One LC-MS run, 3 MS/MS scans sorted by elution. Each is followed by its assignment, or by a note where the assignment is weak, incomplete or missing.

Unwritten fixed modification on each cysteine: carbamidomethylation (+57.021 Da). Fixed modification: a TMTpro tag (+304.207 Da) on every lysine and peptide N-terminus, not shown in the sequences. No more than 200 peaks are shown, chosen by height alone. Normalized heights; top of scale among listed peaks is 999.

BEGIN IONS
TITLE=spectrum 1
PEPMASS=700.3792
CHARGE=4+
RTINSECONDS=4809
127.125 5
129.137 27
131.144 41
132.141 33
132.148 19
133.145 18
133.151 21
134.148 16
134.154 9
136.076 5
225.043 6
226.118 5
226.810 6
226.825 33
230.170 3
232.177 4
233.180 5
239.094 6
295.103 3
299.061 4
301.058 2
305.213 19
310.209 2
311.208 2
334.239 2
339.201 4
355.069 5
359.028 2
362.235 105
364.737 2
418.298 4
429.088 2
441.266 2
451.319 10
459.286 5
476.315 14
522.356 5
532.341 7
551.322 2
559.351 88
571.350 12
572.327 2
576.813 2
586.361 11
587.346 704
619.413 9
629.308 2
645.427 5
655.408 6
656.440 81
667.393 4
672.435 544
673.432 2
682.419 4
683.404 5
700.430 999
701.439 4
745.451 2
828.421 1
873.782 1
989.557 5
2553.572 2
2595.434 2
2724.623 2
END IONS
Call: INITENYVGVTGEAWNNPAK, 0.60
Peak assignments: 451.319 is y1, 522.356 is y2, 619.413 is y3, 310.209 is y3(2+), 418.298 is b1, 532.341 is b2, 645.427 is b3, 989.557 is b6, 136.076 is Imm-Y, 305.213 is cleaved tag, 127.125 is tag reporter, 129.137 is tag reporter, 131.144 is tag reporter, 132.141 is tag reporter, 132.148 is tag reporter, 133.145 is tag reporter, 133.151 is tag reporter, 134.148 is tag reporter, 134.154 is tag reporter

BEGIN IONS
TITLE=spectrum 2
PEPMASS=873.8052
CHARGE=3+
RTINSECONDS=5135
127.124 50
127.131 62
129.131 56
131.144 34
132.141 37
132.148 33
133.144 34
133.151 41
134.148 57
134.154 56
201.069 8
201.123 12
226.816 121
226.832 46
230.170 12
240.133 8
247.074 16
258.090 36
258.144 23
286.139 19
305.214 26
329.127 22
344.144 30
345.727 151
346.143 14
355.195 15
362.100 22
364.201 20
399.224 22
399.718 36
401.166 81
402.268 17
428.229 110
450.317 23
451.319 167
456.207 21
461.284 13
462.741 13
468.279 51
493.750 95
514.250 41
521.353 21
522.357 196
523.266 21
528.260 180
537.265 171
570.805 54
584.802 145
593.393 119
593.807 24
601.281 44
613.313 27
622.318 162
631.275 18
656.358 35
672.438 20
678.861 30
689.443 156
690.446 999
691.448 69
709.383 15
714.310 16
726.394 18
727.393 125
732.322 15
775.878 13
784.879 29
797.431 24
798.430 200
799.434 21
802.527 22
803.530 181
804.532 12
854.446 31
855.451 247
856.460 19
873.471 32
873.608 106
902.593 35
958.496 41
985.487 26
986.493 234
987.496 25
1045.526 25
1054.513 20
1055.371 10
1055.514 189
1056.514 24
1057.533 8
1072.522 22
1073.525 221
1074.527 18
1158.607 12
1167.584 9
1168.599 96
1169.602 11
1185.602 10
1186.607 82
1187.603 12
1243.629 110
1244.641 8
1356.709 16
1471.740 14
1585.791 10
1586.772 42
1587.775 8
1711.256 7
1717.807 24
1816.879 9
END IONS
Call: YSTAAGMSIGIDDMVIPAAK, 0.99
Theoretical neutral mass: 2618.3945 Da | Bonds covered: 18 of 19 | Residues whose order the peaks leave open: S2-T3
Peak assignments: 451.319 is y1, 522.357 is y2, 593.393 is y3, 690.446 is y4, 345.727 is y4(2+), 803.530 is y5, 402.268 is y5(2+), 902.593 is y6, 468.279 is b1, 656.358 is b3, 727.393 is b4, 798.430 is b5, 855.451 is b6, 986.493 is b7, 1073.525 is b8, 1186.607 is b9, 1243.629 is b10, 1356.709 is b11, 1471.740 is b12, 1586.772 is b13, 1717.807 is b14, 1816.879 is b15, 672.438 is y4-H2O, 709.383 is b4-H2O, 1055.514 is b8-H2O, 1168.599 is b9-H2O, 958.496 is a7, 1045.526 is a8, 1158.607 is a9, 201.123 is int SI, 240.133 is int PAA, 247.074 is int DM, 258.144 is int SIG, 286.139 is int GID, 344.144 is int IDD, 346.143 is int DMV, 362.100 is int DDM, 399.224 is int IGID, 401.166 is int GIDD, 305.214 is cleaved tag, 127.124 is tag reporter, 127.131 is tag reporter, 129.131 is tag reporter, 131.144 is tag reporter, 132.141 is tag reporter, 132.148 is tag reporter, 133.144 is tag reporter, 133.151 is tag reporter, 134.148 is tag reporter, 134.154 is tag reporter, 691.448 is y4 isotope, 799.434 is b5 isotope, 804.532 is y5 isotope, 856.460 is b6 isotope, 987.496 is b7 isotope, 1056.514 is b8-H2O isotope, 1074.527 is b8 isotope, 1169.602 is b9-H2O isotope, 1187.603 is b9 isotope, 1244.641 is b10 isotope, 1587.775 is b13 isotope

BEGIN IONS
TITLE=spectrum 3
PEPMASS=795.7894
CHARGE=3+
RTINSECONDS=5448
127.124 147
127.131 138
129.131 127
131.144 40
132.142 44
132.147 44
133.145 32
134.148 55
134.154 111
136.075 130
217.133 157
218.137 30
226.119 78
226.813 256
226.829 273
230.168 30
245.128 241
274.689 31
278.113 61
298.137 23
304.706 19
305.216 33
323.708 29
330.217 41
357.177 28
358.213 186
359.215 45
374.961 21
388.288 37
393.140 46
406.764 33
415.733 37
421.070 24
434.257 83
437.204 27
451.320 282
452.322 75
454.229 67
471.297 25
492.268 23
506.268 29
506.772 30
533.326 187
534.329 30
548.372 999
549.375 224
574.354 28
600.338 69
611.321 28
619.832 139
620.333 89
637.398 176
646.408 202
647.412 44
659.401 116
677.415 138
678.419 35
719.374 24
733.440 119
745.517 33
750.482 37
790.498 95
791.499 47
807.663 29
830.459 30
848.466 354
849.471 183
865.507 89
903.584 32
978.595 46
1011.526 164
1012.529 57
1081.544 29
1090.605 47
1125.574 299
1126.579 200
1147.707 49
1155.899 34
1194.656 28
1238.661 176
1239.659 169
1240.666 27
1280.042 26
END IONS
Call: EVLSDYNLPFLLEPK, 0.99
Theoretical neutral mass: 2384.3488 Da | Bonds covered: 13 of 14 | Residues whose order the peaks leave open: P9-F10
Peak assignments: 451.320 is y1, 548.372 is y2, 274.689 is y2(2+), 677.415 is y3, 790.498 is y4, 903.584 is y5, 1147.707 is y7, 574.354 is y7(2+), 434.257 is b1, 533.326 is b2, 646.408 is b3, 733.440 is b4, 848.466 is b5, 1011.526 is b6, 1125.574 is b7, 1238.661 is b8, 659.401 is y3-H2O, 830.459 is b5-H2O, 217.133 is int PF-CO, 245.128 is int PF, 278.113 is int YN, 358.213 is int LPF, 393.140 is int DYN, 471.297 is int LPFL, 600.338 is int PFLLE, 136.075 is Imm-Y, 305.216 is cleaved tag, 127.124 is tag reporter, 127.131 is tag reporter, 129.131 is tag reporter, 131.144 is tag reporter, 132.142 is tag reporter, 132.147 is tag reporter, 133.145 is tag reporter, 134.148 is tag reporter, 134.154 is tag reporter, 218.137 is int PF-CO isotope, 359.215 is int LPF isotope, 452.322 is y1 isotope, 534.329 is b2 isotope, 549.375 is y2 isotope, 647.412 is b3 isotope, 678.419 is y3 isotope, 791.499 is y4 isotope, 849.471 is b5 isotope, 1012.529 is b6 isotope, 1126.579 is b7 isotope, 1239.659 is b8 isotope, 1240.666 is b8 2nd isotope

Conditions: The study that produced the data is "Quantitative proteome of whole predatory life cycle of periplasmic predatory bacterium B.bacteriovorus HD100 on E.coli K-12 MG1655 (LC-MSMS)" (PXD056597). The specimen is from Bdellovibrio bacteriovorus HD100. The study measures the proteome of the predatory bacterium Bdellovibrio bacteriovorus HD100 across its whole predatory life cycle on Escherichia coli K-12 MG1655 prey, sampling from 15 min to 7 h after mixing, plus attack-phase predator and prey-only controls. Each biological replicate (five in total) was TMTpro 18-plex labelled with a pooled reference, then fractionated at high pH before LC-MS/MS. Experimental condition: strain: HD100 and K-12 MG1655; material: cell pellet; genotype: wild type; medium: Ca/HEPES buffer. Digestion was done with trypsin. Instrument: Orbitrap Fusion Lumos.